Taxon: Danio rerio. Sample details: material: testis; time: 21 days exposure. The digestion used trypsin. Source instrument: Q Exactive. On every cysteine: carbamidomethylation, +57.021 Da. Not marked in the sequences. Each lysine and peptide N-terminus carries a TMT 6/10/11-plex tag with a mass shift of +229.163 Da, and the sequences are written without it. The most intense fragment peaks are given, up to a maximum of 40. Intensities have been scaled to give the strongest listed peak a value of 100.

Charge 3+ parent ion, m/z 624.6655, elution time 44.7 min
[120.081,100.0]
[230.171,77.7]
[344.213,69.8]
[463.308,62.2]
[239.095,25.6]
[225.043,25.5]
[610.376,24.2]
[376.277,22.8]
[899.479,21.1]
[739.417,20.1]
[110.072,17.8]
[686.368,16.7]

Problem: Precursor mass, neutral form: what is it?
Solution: A neutral mass of 1870.975 Da follows from (m/z − 1.00728) × 3.

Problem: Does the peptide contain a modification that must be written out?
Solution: No modifications to list.

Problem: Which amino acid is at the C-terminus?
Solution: It is lysine (K).

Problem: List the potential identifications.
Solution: NPGTSVNFSEFSK (confident, 99%)

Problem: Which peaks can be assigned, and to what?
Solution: 120.081 [Imm-F], 230.171 [intact tag], 344.213 [b1], 463.308 [y2], 610.376 [y3], 376.277 [y1], 899.479 [b7], 739.417 [y4], 686.368 [b5]

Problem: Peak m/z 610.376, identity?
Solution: m/z 610.376 is assigned as y3, that is, the last 3 residues (FSK), charge 1+.

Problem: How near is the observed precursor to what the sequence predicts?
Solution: The deviation from the calculated m/z of 624.6683 is -4.5 ppm.

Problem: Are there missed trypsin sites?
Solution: Count: 0.